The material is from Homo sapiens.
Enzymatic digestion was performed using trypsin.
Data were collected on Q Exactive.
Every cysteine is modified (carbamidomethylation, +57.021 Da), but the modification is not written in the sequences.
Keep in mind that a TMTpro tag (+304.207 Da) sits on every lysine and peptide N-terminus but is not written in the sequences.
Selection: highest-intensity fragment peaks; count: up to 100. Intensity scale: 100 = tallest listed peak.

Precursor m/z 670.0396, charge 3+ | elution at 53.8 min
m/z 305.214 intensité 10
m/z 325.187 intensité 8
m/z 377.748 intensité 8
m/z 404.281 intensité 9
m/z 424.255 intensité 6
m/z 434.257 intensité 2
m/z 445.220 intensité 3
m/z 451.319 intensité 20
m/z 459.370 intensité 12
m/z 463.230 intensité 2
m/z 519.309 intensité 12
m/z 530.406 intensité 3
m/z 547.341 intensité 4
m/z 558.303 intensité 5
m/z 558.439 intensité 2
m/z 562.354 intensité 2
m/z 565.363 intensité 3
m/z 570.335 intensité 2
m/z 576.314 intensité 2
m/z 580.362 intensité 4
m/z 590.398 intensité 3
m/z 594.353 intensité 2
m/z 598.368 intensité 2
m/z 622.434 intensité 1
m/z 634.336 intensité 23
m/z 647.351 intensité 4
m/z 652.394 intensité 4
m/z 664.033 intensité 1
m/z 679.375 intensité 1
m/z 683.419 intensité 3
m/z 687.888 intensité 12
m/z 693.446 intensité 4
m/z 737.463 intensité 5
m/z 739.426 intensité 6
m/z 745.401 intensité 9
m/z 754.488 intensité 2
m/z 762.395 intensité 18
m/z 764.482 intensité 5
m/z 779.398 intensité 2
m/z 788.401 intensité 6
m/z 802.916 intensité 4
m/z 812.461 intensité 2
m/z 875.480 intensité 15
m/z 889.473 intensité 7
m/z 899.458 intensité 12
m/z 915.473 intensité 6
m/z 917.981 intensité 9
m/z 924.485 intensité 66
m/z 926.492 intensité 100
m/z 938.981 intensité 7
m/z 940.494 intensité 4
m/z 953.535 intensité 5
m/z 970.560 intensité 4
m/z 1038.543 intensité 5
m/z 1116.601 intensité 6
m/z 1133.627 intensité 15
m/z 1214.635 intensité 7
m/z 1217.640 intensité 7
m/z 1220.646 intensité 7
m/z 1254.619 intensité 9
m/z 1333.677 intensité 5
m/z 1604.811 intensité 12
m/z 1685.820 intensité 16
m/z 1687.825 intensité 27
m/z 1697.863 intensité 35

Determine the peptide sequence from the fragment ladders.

The precursor appears at m/z 670.0396 with charge 3+; its neutral mass is 2007.097 Da.

y ladder as read from the C-terminus, with water plus a proton (19.018) as the base:
y1 451.319: +432.301 = K(+304.21)
y3 754.488: +303.169 = possibly F + R (order not shown)
y5 970.560: +216.072 = possibly D + T, or E + S (order not shown)
y6 1133.627: +163.067 = Y
y 1604.811: +471.184 = an unresolved gap
Gap between the last y ion and the whole peptide (MH+): 403.29 = V with the terminal +304.21

b ions, from the N-terminus, starting at a proton (1.007):
b1 404.281: +403.274 = V with the terminal +304.21
b2 519.309: +115.028 = D
b3 634.336: +115.027 = D
b4 762.395: +128.059 = Q
b5 875.480: +113.085 = L/I
b6 1038.543: +163.063 = Y
b8 1254.619: +216.076 = possibly D + T, or E + S (order not shown)
From the last b ion to the whole peptide (MH+ - H2O): 735.47 = an unresolved gap

These steps get as far as VDDQLY[216.076][303.169]K, leaving the gaps open. L is written for L/I.

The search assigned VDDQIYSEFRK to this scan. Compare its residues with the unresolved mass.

The gap of 216.076 is SE, calculated 216.075.
The gap of 303.169 is FR, calculated 303.170.
Its calculated mass is 2007.092 Da, and the precursor gives 2007.097.

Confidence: firm
Peak identities:
* 305.214 = tag ion
* 377.748 = y3^2+
* 404.281 = b1
* 451.319 = y1
* 519.309 = b2
* 590.398 = y2-17
* 634.336 = b3
* 664.033 = precursor-18^3+
* 679.375 = y8-17^2+
* 687.888 = y8^2+
* 737.463 = y3-17
* 745.401 = y9^2+
* 754.488 = y3
* 762.395 = b4
* 779.398 = b10^2+
* 802.916 = y10^2+
* 875.480 = b5
* 953.535 = y5-17
* 970.560 = y5
* 1038.543 = b6
* 1116.601 = y6-17
* 1133.627 = y6
* 1254.619 = b8
* 1604.811 = y10